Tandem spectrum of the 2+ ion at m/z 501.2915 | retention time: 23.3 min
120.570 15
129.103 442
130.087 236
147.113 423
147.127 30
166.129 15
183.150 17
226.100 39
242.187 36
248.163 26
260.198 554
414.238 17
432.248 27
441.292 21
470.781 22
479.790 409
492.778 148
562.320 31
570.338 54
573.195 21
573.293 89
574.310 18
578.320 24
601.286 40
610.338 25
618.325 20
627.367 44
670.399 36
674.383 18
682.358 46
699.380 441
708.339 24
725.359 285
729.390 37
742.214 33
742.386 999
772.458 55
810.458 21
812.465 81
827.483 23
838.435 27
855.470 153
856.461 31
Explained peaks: y1-H2O at 129.103, y1-NH3 at 130.087, y1 at 147.113, y2-H2O at 242.187, y2 at 260.198, y4-H2O at 414.238, y4 at 432.248, b3 at 441.292, prec-NH3(2+) at 492.778, b4 at 570.338, b5-NH3 at 610.338, b5 at 627.367, y6 at 674.383, b6-NH3 at 725.359, b6 at 742.386, a7 at 827.483, b7-NH3 at 838.435, b7 at 855.470
Best match: RK[Carbamyl]LEGDLK
Match confidence: highly likely
Molecular formula: C42H76N14O14; Calculated mass: 1000.5665 Da; Mass error: +1.9 ppm; Backbone bonds with an ion: 6 of 7; Precursor neutral mass: 1000.568 Da; Stretches of unproven order: R1-K2

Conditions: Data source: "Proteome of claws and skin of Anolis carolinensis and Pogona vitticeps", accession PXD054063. Organisms in this study: Anolis carolinensis and Pogona vitticeps. Conditions of this sample: material: back skin. The enzyme used for digestion was trypsin. Instrument: Orbitrap Exploris 480 (fragmentation by HCD).